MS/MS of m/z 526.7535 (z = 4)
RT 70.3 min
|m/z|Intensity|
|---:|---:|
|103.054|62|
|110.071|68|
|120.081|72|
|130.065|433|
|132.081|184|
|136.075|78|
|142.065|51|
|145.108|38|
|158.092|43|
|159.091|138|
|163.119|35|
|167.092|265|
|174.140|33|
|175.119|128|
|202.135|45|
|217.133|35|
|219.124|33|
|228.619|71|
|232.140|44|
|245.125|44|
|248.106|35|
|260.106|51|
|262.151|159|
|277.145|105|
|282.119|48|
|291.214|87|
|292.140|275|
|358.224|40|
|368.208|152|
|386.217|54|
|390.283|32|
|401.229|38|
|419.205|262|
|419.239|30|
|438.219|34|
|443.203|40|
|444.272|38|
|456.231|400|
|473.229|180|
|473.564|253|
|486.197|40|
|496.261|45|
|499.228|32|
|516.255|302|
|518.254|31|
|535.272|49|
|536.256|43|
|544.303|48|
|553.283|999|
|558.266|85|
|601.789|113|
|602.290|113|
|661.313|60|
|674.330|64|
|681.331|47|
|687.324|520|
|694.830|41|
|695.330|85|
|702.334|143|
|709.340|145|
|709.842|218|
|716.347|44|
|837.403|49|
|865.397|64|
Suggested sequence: (+144.10)-GPSWDPFRDWYPH(+57.02)SR (prob. 90%)
Modified residues: an iTRAQ 4-plex tag on the N-terminus and carbamidomethylation on H13; Chemical formula: C95[13C]3H130N27[15N]O25; Calculated monoisotopic mass: 2102.9833 Da; Intensity explained: 73%; Bond coverage: 8 of 14; Protein: Heat shock protein beta-1 (HSPB1, P04792); Taxon: Homo sapiens; Order taken from the database: G1-S3, W4-D5, P6-D9
Identified fragments:
mz,ion
110.071,H immonium
120.081,F immonium
136.075,Y immonium
145.108,whole tag
158.092,y1-17
159.091,W immonium
175.119,y1
228.619,y3(2+)
245.125,y2-17
262.151,y2
277.145,y4(2+)
282.119,internal H(+57.02)S
292.140,internal PH(+57.02)
358.224,a3
368.208,b3-18
386.217,b3
401.229,internal PFR
419.205,internal FRD
438.219,y3-18
443.203,y6-17(2+)
456.231,y3
473.229,y10(3+)
473.564,y10(3+) M+1
486.197,internal PSWD
516.255,internal DPFR
535.272,y4-18
536.256,y4-17
553.283,y4
601.789,b9(2+)
602.290,b9(2+) M+1
687.324,b5
694.830,b10(2+)
702.334,internal PFRDW
709.340,y10(2+)
709.842,y10(2+) M+1
716.347,y5
865.397,internal PFRDWY

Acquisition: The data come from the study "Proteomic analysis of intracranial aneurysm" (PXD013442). The origin of the sample is Homo sapiens. Sample conditions: material: brain vessel tissue; groups in itraq mix: control and three intracranial aneurysm subgroups (pooled). The proteins were cleaved with trypsin. For these measurements the instrument was LTQ Orbitrap and fragmentation was done by HCD.